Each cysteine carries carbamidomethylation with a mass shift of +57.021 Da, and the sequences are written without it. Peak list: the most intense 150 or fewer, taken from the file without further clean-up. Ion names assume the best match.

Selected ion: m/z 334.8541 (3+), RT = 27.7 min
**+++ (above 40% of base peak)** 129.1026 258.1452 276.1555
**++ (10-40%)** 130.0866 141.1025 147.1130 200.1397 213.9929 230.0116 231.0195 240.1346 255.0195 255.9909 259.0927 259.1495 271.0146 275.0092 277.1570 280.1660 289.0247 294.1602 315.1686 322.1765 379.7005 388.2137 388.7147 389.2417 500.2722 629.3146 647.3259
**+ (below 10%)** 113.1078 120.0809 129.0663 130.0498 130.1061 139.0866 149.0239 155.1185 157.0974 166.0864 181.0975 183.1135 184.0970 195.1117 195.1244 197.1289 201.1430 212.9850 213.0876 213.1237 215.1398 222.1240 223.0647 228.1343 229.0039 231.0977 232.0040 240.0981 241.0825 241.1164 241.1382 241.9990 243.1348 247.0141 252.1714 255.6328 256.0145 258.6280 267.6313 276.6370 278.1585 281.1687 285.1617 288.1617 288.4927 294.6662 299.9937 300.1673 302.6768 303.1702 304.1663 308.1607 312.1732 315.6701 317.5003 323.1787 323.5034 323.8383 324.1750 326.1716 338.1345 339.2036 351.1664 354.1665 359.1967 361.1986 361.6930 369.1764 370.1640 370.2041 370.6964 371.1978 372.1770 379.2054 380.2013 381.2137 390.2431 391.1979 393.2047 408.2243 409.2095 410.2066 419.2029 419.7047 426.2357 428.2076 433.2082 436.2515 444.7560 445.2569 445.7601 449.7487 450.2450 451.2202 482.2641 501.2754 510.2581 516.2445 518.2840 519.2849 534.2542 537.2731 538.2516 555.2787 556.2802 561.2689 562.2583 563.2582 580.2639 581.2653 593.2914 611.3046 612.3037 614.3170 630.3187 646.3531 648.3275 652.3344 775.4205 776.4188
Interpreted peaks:
m/z 147.1130: y1 +K
m/z 276.1555: y2 +E
m/z 389.2417: y3 +I
m/z 195.1244: y3^2
m/z 518.2840: y4 +E
m/z 647.3259: y5 +E
m/z 775.4205: y6 +K
m/z 388.2137: y6^2
m/z 444.7560: y7^2 +L
m/z 228.1343: b2 +NL
m/z 614.3170: b5 +KEE
m/z 129.1026: y1-18
m/z 130.0866: y1-17
m/z 258.1452: y2-18
m/z 500.2722: y4-18
m/z 629.3146: y5-18
m/z 379.2054: y6-18^2
m/z 379.7005: y6-17^2
m/z 339.2036: b3-17
m/z 200.1397: a2
m/z 354.1665: internal EEI-18
m/z 372.1770: internal EEI
m/z 130.1061: y1-18 M+1
m/z 201.1430: a2 M+1
m/z 259.1495: y2-18 M+1
m/z 277.1570: y2 M+1
m/z 278.1585: y2 M+2
m/z 380.2013: y6-17^2 M+1
m/z 388.7147: y6^2 M+1
m/z 390.2431: y3 M+1
m/z 445.2569: y7^2 M+1
m/z 445.7601: y7^2 M+2
m/z 501.2754: y4-18 M+1
m/z 519.2849: y4 M+1
m/z 630.3187: y5-18 M+1
m/z 648.3275: y5 M+1
m/z 776.4188: y6 M+1
Candidate peptides:
#1 NLKEEIEK 0.99
Modifications: none | Formula: C43H75N11O16 | Precursor error: +1.1 ppm | Intensity explained: 45% | Bond coverage: 7 of 7 | Protein: Serine/threonine-protein kinase MRCK alpha (CDC42BPA, Q5VT25) | Residues: 491-498 | Organism: Homo sapiens | Precursor neutral mass: 1001.540 Da | Order taken from the database: none

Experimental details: The sample is from Homo sapiens. Peptides were produced with trypsin as the protease. Fragmentation = HCD.